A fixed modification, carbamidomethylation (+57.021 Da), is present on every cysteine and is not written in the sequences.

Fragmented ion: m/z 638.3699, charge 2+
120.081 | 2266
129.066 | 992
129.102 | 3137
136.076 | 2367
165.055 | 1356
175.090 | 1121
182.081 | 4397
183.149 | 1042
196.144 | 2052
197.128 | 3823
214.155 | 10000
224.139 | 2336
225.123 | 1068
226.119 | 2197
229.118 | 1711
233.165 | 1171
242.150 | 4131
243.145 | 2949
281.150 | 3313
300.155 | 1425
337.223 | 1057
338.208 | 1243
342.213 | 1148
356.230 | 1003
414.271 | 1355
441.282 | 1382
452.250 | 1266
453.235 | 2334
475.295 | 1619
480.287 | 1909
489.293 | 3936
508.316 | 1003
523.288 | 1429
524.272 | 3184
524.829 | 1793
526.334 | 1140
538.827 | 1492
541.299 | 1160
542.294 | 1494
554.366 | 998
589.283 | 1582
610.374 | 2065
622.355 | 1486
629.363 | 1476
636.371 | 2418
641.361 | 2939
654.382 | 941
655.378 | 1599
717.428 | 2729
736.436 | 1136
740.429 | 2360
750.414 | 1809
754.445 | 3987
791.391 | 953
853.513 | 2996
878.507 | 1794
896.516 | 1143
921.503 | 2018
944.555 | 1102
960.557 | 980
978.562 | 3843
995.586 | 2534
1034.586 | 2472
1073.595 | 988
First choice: QIIDAINKVVY
Estimated probability: 0.99
PTMs: none | Elemental formula: C59H98N14O17 | Calculated mass: 1274.7234 Da | Error: +1.4 ppm | Bonds covered: 8 of 10 | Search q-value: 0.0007 | Source protein: Collagen alpha-3(VI) chain (COL6A3, P12111) | Location: 1701-1711 | Protein's organism: Homo sapiens | Specificity: one end was not made by the enzyme | Order not shown by the fragments: Q1-I2, D4-A5
Peak identities:
182.08,y_1
281.15,y_2
508.32,y_4
622.36,y_5
921.50,y_8
1034.59,y_9
242.15,b_2
541.30,b_5
654.38,b_6
896.52,b_8
995.59,b_9
224.14,b_2-18
225.12,b_2-17
337.22,b_3-18
338.21,b_3-17
452.25,b_4-18
453.24,b_4-17
523.29,b_5-18
524.27,b_5-17
636.37,b_6-18
750.41,b_7-18
878.51,b_8-18
978.56,b_9-17
489.29,b_9-18(2+)
538.83,b_10-18(2+)
214.16,a_2
629.36,prec-18(2+)
229.12,int ID
243.15,int NK
300.16,int IDA
342.21,int NKV
356.23,int INK
441.28,int NKVV
136.08,immonium Y

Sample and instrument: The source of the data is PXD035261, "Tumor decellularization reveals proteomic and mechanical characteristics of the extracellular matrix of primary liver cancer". Organism of origin: Homo sapiens. Digestion protease: trypsin. These are HCD spectra acquired on Orbitrap Fusion Lumos.